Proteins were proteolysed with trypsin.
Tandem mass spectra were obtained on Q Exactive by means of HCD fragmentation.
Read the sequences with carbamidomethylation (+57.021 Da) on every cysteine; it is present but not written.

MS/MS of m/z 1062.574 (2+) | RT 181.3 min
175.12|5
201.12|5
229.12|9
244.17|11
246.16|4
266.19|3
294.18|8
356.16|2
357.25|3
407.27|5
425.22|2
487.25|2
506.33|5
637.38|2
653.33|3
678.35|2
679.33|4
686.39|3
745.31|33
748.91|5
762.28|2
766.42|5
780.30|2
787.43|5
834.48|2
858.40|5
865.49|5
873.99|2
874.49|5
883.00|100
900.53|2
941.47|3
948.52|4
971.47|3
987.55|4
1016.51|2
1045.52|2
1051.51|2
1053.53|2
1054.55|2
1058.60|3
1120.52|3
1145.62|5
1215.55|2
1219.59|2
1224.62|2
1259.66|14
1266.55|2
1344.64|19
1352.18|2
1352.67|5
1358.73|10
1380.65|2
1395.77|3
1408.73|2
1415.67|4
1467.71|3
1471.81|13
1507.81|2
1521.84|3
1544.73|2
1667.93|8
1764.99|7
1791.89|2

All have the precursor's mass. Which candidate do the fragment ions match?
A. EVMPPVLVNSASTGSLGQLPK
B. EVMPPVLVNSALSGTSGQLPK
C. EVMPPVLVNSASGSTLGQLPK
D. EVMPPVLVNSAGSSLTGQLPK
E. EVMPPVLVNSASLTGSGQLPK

EVMPPVLVNSASLTGSGQLPK, listed as E.

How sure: almost certain
Peak assignments: a2 (201.12), b2 (229.12), y2 (244.17), internal-PPV (294.18), y3 (357.25), internal-PPVL (407.27), internal-VMPP (425.22), internal-PPVLV (506.33), b6 (653.33), y7 (686.39), b7 (766.42), y8 (787.43), y17++ (834.48), b8 (865.49), y18-H2O++ (873.99), y18-NH3++ (874.49), y18++ (883.00), y9 (900.53), y19++ (948.52), y10 (987.55), y11 (1058.60), y12 (1145.62), b12 (1224.62), y13 (1259.66), y14 (1358.73), y15 (1471.81), y17 (1667.93), y18 (1764.99)